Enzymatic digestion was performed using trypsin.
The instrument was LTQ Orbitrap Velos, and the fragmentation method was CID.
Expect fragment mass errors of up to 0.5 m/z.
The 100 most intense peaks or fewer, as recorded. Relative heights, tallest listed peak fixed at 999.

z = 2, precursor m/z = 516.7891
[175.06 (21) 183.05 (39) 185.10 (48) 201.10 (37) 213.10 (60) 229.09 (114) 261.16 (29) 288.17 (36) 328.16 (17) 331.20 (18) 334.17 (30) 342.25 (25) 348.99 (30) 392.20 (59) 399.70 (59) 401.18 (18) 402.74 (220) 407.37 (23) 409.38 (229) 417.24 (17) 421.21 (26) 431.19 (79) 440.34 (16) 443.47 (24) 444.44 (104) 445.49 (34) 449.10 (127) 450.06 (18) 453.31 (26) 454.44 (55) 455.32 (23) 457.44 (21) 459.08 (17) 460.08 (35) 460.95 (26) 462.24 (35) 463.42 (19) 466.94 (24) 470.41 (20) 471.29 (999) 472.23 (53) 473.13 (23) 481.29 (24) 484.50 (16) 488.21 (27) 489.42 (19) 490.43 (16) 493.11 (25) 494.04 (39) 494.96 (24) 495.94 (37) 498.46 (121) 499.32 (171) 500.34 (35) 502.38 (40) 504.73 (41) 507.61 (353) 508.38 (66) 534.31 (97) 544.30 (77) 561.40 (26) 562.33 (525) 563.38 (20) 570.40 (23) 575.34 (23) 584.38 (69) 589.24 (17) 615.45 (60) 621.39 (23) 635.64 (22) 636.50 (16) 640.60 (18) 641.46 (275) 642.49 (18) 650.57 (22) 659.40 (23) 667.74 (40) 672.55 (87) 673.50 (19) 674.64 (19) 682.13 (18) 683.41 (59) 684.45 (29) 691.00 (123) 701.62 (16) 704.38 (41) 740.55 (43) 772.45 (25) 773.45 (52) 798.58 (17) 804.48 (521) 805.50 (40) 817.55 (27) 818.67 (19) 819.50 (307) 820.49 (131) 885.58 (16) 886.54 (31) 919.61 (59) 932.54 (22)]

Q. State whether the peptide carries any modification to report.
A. The answer is no.

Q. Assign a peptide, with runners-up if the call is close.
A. LDYGIPLNK (0.99)

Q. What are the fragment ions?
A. 201.10 = a2 | 229.09 = b2 | 261.16 = y2 | 392.20 = b3 | 402.74 = y7²⁺ | 431.19 = b4-H2O | 449.10 = b4 | 450.06 = b4 iso1 | 471.29 = y4 | 472.23 = y4 iso1 | 507.61 = p-H2O²⁺ | 534.31 = a5 | 544.30 = b5-H2O | 562.33 = b5 | 563.38 = b5 iso1 | 584.38 = y5 | 641.46 = y6 | 642.49 = y6 iso1 | 659.40 = b6 | 772.45 = b7 | 804.48 = y7 | 805.50 = y7 iso1 | 886.54 = b8

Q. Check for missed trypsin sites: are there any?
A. Zero.

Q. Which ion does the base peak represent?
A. You are looking at y4 at m/z 471.29, which corresponds to the last 4 residues (PLNK), charge 1+.

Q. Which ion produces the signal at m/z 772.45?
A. m/z 772.45 is b7: the first 7 residues (LDYGIPL), charge 1+.

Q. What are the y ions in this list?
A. y2, y4, y5, y6 and y7.